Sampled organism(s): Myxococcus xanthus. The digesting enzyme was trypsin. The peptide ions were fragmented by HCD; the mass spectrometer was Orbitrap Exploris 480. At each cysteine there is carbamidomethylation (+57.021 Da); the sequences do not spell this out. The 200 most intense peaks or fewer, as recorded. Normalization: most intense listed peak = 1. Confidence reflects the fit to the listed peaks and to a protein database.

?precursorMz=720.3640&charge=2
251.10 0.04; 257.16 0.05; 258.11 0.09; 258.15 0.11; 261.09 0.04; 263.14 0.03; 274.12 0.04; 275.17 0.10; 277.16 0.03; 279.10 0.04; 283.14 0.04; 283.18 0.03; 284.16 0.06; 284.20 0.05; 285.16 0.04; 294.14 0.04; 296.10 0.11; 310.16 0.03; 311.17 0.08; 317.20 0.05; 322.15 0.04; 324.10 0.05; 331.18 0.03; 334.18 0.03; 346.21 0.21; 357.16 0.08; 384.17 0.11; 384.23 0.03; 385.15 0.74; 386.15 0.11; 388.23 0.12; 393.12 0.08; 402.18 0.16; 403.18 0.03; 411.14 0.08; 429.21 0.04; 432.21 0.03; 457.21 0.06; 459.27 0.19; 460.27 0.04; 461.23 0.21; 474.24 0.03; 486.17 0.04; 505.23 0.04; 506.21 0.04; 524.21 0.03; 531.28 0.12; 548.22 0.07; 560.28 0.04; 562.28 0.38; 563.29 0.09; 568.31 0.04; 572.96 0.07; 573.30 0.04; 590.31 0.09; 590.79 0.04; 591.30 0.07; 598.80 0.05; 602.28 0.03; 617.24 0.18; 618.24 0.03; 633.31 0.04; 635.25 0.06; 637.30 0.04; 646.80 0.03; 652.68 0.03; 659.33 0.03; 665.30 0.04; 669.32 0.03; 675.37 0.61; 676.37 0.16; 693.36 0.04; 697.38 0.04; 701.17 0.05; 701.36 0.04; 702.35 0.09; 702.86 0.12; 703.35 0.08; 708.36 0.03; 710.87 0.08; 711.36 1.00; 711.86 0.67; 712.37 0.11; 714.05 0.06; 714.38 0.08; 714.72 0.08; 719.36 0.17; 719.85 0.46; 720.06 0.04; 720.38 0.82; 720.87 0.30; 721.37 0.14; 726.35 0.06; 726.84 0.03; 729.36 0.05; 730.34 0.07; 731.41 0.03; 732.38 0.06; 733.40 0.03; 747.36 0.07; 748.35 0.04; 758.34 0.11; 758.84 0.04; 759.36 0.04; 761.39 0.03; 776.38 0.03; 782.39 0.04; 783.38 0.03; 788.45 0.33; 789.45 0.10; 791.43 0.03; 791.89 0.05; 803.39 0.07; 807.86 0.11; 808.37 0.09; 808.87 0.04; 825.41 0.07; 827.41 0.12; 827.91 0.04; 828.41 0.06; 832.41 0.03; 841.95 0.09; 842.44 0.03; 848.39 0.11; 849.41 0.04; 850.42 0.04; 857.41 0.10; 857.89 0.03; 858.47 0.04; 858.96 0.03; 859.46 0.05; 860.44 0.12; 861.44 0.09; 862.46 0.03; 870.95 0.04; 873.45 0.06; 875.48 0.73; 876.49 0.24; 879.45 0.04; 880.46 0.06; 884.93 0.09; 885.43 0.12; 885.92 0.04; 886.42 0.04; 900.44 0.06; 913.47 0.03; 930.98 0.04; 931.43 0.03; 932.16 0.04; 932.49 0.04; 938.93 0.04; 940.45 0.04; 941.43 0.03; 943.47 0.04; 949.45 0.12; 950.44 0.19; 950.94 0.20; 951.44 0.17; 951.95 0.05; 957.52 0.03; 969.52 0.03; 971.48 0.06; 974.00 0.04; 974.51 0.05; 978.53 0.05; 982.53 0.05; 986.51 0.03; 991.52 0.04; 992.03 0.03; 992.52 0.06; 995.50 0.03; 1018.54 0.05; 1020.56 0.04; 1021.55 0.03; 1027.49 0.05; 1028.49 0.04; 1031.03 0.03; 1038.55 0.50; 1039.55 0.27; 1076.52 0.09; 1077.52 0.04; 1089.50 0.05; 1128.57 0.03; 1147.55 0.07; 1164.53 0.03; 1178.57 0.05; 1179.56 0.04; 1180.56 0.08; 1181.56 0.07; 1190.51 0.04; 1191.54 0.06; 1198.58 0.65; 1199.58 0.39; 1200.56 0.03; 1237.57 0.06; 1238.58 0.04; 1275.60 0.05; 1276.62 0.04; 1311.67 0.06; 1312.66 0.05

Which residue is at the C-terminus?
That is lysine (K).

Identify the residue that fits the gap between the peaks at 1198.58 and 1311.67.
The spacing of 113.09 matches leucine or isoleucine (L/I), whose residue mass is 113.08.

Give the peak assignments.
275.17  y2 +QK
346.21  y3 +A
461.23  y4 +D
562.28  y5 +T
675.37  y6 +L
788.45  y7 +I
875.48  y8 +S
1038.55  y9 +Y
1198.58  y10 +C
1311.67  y11 +L
402.18  b3 +QLC
257.16  y2-H2O
258.15  y2-NH3
858.47  y8-NH3
590.79  y10-H2O++
384.17  b3-H2O
385.15  b3-NH3
548.22  b4-NH3
635.25  b5-NH3
860.44  b7-H2O
1076.52  b9-H2O
1147.55  b10-H2O
1275.60  b11-H2O
711.36  precursor-H2O++
251.10  YS internal
274.12  LC internal
296.10  CY-CO internal
324.10  CY internal
393.12  CYS-H2O internal
411.14  CYS internal
386.15  b3-NH3 isotope
403.18  b3 isotope
563.29  y5 isotope
676.37  y6 isotope
711.86  precursor-H2O++ isotope
712.37  precursor-H2O++ 2nd isotope
861.44  b7-H2O isotope
876.49  y8 isotope
1039.55  y9 isotope
1077.52  b9-H2O isotope
1199.58  y10 isotope
1276.62  b11-H2O isotope

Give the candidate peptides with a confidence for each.
1. QLCYSILTDAQK (confidence 0.99)

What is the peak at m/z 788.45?
m/z 788.45 is due to y7, that is, the last 7 residues (ILTDAQK), charge 1+.

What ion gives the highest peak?
The identity of the m/z 711.36 peak is precursor-H2O++: the whole peptide after loss of water.

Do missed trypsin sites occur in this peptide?
No missed cleavages.